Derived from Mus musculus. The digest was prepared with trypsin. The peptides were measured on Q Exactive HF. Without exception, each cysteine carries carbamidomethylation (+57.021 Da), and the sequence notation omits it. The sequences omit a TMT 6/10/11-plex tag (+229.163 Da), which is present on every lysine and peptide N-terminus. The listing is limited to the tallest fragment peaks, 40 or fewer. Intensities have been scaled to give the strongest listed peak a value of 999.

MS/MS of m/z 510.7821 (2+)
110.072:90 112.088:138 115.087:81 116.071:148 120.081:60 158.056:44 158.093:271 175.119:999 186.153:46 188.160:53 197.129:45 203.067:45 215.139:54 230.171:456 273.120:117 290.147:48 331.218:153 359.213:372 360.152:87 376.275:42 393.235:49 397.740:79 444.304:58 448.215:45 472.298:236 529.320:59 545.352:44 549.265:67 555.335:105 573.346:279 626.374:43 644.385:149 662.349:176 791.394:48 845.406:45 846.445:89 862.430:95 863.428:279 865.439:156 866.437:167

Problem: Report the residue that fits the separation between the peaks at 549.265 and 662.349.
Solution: They sit 113.084 apart, and that matches leucine or isoleucine (L/I) (residue mass 113.084).

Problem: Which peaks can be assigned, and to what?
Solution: 175.12 = y1 +R, 290.15 = y2 +D, 448.22 = y4 +AS, 549.27 = y5 +T, 662.35 = y6 +L, 359.21 = b1 +E, 472.30 = b2 +L, 573.35 = b3 +T, 644.39 = b4 +A, 846.45 = b6 +SD, 158.09 = y1-NH3, 273.12 = y2-NH3, 360.15 = y3-NH3, 555.34 = b3-H2O, 626.37 = b4-H2O, 331.22 = a1, 444.30 = a2, 545.35 = a3, 197.13 = int. LT-H2O, 203.07 = int. SD, 215.14 = int. LT, 112.09 = imm. R-NH3, 230.17 = cleaved tag

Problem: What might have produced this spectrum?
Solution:
* ELTASDR (prob. 0.99)

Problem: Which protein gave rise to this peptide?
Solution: Titin (Ttn, A2ASS6), residues 5040 to 5046.

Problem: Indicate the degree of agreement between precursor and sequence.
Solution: m/z (calc) = 510.7798; error = +4.5 ppm.